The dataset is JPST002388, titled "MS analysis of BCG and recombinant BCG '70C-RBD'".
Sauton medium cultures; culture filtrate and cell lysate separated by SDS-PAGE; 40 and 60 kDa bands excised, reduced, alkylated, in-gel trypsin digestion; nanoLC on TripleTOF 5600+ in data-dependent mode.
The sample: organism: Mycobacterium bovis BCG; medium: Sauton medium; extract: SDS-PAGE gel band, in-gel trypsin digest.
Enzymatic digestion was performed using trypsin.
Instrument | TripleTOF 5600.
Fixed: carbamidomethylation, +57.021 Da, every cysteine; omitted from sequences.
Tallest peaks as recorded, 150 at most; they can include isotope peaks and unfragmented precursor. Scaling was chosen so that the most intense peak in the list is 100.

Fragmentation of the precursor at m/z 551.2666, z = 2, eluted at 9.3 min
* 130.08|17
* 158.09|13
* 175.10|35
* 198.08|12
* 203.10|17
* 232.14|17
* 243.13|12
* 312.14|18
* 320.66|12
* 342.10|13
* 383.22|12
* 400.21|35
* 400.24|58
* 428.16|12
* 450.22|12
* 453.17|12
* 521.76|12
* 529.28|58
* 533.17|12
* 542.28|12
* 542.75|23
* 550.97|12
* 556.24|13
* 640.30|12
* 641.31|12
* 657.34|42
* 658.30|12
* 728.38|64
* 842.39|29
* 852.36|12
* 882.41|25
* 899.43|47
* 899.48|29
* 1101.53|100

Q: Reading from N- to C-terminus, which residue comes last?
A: Arginine (R).

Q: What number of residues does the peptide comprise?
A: Number of residues: 11.

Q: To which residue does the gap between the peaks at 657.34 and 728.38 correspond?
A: The two peaks differ by 71.04; this matches alanine (A), residue mass 71.04.

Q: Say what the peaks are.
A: 175.10 -> a2 | 232.14 -> y2 | 320.66 -> y6-NH3²⁺ | 400.24 -> y4 | 450.22 -> y9²⁺ | 529.28 -> y5 | 542.75 -> precursor-NH3²⁺ | 556.24 -> b6-NH3 | 640.30 -> y6-NH3 | 657.34 -> y6 | 728.38 -> y7 | 882.41 -> y9-NH3 | 899.43 -> y9

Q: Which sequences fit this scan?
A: TTGNAQEPAGR (0.99)

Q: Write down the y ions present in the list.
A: y2, y4, y5, y6, y7 and y9.

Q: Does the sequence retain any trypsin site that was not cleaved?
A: Count: 0.